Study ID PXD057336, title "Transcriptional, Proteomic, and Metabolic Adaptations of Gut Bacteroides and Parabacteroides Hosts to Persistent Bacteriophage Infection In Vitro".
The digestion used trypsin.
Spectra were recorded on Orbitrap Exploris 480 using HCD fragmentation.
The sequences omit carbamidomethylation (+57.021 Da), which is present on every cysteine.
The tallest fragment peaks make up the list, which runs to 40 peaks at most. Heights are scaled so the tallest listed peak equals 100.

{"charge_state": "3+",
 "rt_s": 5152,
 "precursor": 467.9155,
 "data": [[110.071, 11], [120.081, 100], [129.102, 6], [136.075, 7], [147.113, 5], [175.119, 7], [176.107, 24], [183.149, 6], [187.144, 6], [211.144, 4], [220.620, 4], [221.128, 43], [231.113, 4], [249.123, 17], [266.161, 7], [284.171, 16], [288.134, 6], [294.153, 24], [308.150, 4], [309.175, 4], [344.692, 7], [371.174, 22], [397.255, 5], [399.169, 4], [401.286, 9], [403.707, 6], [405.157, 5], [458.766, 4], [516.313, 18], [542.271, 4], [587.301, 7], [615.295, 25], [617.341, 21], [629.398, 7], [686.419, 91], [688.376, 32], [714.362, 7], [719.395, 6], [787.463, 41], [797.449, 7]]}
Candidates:
1) PLCPFVAGYIHK (0.99)
Modifications: only the fixed ones
Molecular formula: C67H100N16O15S
Precursor mass error: -2.0 ppm
Stretches of unproven order: P1-L2, P4-F5, G8-Y9
Assigned peaks:
ion	m/z
imm. H	110.07
imm. F	120.08
y1-H2O	129.10
imm. Y	136.08
y1	147.11
a2	183.15
b2	211.14
y2-H2O	266.16
y2	284.17
y5++	309.18
y6++	344.69
b3	371.17
y3	397.26
CPF internal	405.16
a5	587.30
b5	615.30
y5	617.34
y6	688.38
b6	714.36